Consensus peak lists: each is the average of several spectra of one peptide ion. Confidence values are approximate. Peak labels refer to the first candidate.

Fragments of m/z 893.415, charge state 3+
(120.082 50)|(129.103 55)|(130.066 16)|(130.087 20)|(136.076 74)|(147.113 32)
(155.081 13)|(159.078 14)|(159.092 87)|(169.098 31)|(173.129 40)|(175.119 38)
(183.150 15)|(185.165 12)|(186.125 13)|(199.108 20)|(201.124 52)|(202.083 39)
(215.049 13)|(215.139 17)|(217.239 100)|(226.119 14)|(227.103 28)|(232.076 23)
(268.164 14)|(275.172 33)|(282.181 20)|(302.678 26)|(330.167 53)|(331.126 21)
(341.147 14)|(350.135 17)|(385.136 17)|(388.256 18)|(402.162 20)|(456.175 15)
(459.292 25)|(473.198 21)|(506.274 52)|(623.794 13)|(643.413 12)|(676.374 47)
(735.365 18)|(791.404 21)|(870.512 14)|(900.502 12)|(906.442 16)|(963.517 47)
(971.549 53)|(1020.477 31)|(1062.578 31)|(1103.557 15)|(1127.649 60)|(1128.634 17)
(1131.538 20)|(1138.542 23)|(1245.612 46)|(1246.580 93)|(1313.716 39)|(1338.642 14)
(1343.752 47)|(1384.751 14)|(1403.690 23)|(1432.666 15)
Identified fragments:
- 175.119: y1
- 506.274: y4
- 676.374: y6
- 791.404: y7
- 906.442: y8
- 1020.477: y9
- 232.076: b2
- 735.365: b6
- 1131.538: b10
- 1246.580: b11
- 623.794: b11^2
- 1432.666: b12
- 1103.557: a10
- 268.164: internal GLP
- 341.147: internal PEN
- 456.175: internal PEND
- 120.082: imm. F
- 136.076: imm. Y
- 159.092: imm. W
Top candidate: AC[Carbamidomethyl]YALRPEGIN[Deamidated]WPENDDGLPSFR, 65%; AC[Carbamidomethyl]YALR[Deamidated]PEGINWPENDDGLPSFR, 30%

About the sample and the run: Biological source: Escherichia coli. Precursors were fragmented using HCD.